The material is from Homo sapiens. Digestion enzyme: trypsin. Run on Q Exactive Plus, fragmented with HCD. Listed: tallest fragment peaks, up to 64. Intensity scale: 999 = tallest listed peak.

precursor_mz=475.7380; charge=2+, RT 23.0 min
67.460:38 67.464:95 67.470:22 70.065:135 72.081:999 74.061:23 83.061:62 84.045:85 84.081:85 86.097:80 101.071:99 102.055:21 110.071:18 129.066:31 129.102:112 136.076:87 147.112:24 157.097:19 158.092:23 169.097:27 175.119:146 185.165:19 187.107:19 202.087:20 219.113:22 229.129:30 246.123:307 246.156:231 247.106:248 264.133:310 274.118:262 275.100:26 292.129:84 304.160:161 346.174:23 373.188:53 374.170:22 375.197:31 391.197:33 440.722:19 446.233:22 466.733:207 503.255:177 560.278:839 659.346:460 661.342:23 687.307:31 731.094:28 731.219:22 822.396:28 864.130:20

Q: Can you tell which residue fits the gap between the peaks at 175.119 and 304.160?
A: Difference 129.041, in line with glutamate (E) (residue mass 129.043).

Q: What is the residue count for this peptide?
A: Number of residues: 7.

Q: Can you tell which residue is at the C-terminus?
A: Arginine [R].

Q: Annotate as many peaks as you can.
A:
- 175.119: y(1) +R
- 304.160: y(2) +E
- 659.346: y(5) +NLQ
- 292.129: b(2) +QY
- 158.092: y(1)-NH3
- 274.118: b(2)-H2O
- 275.100: b(2)-NH3
- 101.071: a(1)
- 264.133: a(2)
- 466.733: prec-H2O(2+)
- 391.197: internal-YNL
- 84.045: imm E-H2O
- 86.097: imm L/I
- 102.055: imm E
- 136.076: imm Y

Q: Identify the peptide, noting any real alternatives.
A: QYNLQER (85%); else another sequence or form (15%)

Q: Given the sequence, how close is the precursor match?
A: Error -0.3 ppm vs. calculated m/z 475.7381.

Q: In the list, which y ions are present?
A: y1, y2 and y5.

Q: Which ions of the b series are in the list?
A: b2.

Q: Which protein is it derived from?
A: Putative uncharacterized protein MYH16 (MYH16, Q9H6N6), residues 833 to 839.